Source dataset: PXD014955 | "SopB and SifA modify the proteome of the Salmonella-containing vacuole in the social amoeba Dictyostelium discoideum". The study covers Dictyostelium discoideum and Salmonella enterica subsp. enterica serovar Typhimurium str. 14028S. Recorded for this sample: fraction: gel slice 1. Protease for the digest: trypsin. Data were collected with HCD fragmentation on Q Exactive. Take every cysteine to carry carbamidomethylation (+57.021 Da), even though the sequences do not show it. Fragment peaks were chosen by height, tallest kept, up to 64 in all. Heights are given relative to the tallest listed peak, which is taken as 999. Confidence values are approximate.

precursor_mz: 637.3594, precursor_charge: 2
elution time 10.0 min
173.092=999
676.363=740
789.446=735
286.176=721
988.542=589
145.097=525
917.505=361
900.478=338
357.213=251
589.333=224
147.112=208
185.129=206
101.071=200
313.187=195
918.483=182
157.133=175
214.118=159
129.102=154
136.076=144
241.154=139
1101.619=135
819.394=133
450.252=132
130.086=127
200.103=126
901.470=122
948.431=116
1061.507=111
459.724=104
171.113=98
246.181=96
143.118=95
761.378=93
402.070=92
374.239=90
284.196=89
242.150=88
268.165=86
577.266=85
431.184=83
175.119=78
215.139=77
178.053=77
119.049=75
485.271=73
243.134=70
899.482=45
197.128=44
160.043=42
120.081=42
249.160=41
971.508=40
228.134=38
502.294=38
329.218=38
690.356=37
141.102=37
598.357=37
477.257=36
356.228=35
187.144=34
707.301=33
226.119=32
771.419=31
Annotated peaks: 101.071 [imm Q]; 129.102 [y(1)-18]; 130.086 [y(1)-17]; 145.097 [a(2)]; 147.112 [y(1)]; 157.133 [internal AL-28]; 173.092 [b(2)]; 185.129 [internal AL]; 200.103 [internal AQ]; 228.134 [internal QV]; 242.150 [internal QL]; 246.181 [y(2)]; 268.165 [b(3)-18]; 286.176 [b(3)]; 313.187 [internal LAQ]; 329.218 [a(4)]; 356.228 [y(3)-18]; 357.213 [b(4)]; 374.239 [y(3)]; 450.252 [y(8)-18(2+)]; 485.271 [b(5)]; 502.294 [y(4)]; 589.333 [y(5)]; 598.357 [b(6)]; 676.363 [y(6)]; 789.446 [y(7)]; 900.478 [b(9)]; 917.505 [y(8)]; 971.508 [y(9)-17]; 988.542 [y(9)]; 1101.619 [y(10)]
Peptide candidates:
1. TALAQLSSQQVK: firm, 99%
Calculated monoisotopic mass: 1272.7038 Da; Explained intensity: 74%; Backbone bonds with an ion: 10 of 11; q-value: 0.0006; Source protein: CNNM transmembrane domain-containing protein (DDB_G0279807, Q54W99); Residues: 368-379; Species: Dictyostelium discoideum